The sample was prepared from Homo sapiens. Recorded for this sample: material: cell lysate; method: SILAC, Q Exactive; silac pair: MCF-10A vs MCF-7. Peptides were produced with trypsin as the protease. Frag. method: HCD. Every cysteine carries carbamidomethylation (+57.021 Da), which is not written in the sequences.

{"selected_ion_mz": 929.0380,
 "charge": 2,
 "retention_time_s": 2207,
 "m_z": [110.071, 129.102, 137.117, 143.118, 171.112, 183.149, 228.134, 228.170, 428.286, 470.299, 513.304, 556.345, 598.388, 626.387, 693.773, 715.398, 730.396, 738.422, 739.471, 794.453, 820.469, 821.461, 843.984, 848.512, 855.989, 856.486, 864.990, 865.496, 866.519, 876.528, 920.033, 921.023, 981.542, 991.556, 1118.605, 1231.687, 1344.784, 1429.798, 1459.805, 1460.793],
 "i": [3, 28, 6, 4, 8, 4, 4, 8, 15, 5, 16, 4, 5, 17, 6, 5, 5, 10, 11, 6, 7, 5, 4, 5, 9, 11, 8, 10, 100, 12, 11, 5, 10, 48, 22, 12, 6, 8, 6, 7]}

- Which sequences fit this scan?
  {"GIVKDIIHDPGRGAPLAK": "99%"}

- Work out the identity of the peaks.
  y_4: 428.286
y_6 +GA: 556.345
y_9 +PGR: 866.519
y_10 +D: 981.542
y_11 +H: 1118.605
y_12 +I: 1231.687
y_13 +I: 1344.784
y_14 +D: 1459.805
y_15²⁺ +K: 794.453
y_16²⁺ +V: 843.984
b_2 +GI: 171.112
b_5 +VKD: 513.304
b_6 +I: 626.387
b_7 +I: 739.471
b_8 +H: 876.528
b_9 +D: 991.556
b_14: 1429.798
b_14²⁺: 715.398
b_16²⁺ +PL: 820.469
b_17²⁺ +A: 855.989
y_1-H2O: 129.102
a_2: 143.118
a_6: 598.388
prec-H2O²⁺: 920.033
int. VK: 228.170
int. KDII: 470.299
Imm-H: 110.071
b_17²⁺+i: 856.486